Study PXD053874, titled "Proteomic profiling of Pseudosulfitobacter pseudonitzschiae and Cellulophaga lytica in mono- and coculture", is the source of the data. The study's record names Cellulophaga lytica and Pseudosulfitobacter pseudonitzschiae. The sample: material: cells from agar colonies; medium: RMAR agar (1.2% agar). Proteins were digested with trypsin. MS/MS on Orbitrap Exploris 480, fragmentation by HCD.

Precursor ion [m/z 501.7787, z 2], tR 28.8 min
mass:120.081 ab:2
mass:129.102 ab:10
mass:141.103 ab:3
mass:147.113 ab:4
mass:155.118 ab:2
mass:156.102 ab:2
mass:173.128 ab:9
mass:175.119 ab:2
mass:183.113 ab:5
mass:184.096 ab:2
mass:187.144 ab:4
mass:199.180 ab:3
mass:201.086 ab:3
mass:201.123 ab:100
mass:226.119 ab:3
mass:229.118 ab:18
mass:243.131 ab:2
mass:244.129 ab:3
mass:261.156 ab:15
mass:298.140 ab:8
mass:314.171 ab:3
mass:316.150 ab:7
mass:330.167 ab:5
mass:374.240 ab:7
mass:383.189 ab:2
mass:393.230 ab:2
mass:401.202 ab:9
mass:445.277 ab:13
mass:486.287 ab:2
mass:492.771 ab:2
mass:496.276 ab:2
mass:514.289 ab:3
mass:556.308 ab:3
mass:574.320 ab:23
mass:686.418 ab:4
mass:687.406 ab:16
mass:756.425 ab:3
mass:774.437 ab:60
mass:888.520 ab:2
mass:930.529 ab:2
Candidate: DLSLEALNK
How sure: secure, 99%
Modified residues: none
Formula: C43H75N11O16
Share of listed intensity explained: 85%
Backbone bonds with an ion: 7 of 8
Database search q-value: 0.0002
Organism: Cellulophaga lytica
Measured neutral mass: 1001.543 Da
Stretches of unproven order: D1-L2
Identified fragments: y1-H2O at 129.102; y1 at 147.113; internal EA at 201.086; a2 at 201.123; b2 at 229.118; y2-NH3 at 244.129; y2 at 261.156; b3-H2O at 298.140; internal LEA at 314.171; b3 at 316.150; internal SLE at 330.167; y3 at 374.240; internal SLEA at 401.202; y4 at 445.277; parent-H2O(2+) at 492.771; y5-H2O at 556.308; y5 at 574.320; y6 at 687.406; y7-H2O at 756.425; y7 at 774.437